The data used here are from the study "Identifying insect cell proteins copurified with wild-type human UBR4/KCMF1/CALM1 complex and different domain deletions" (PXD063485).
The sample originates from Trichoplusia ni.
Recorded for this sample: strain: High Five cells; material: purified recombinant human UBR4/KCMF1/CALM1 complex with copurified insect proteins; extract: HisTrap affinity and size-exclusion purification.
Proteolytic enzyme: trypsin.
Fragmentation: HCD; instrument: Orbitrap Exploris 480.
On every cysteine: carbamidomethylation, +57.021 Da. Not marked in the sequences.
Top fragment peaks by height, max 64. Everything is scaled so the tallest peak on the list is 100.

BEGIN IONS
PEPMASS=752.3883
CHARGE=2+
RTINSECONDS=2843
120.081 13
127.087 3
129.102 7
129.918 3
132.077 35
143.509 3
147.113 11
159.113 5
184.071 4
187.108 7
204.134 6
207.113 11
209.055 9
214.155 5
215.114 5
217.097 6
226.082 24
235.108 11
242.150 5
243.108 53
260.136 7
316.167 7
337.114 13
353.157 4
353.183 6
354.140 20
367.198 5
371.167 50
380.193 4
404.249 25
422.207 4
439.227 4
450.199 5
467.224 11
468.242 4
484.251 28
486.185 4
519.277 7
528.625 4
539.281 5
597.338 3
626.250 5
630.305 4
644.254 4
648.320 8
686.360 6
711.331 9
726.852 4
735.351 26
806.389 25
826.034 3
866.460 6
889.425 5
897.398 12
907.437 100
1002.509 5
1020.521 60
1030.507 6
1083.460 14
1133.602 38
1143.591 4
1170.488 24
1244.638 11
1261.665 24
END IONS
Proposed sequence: NQQLITASEDGTVK
How sure: 0.99
Chemical formula: C62H106N18O25 | Intensity explained: 67% | Bond coverage: 10 of 13 | From protein: THO complex subunit 6 (LOC113508764, A0A7E5X550) | Protein positions: 166-179 | Taxon: Trichoplusia ni | Residues the ladder does not order: N1-Q2, G11-V13
Fragment assignments:
y1-H2O: 129.102
y1: 147.113
internal QL-CO: 214.155
a2: 215.114
b2-NH3: 226.082
internal QL: 242.150
b2: 243.108
b3-H2O: 353.157
b3-NH3: 354.140
b3: 371.167
y4: 404.249
b4-NH3: 467.224
b4: 484.251
y5: 519.277
b5: 597.338
y6-H2O: 630.305
y6: 648.320
y13-H2O++: 686.360
y7: 735.351
y8: 806.389
y9-H2O: 889.425
y9: 907.437
y10-H2O: 1002.509
y10: 1020.521
y11: 1133.602
y12-NH3: 1244.638
y12: 1261.665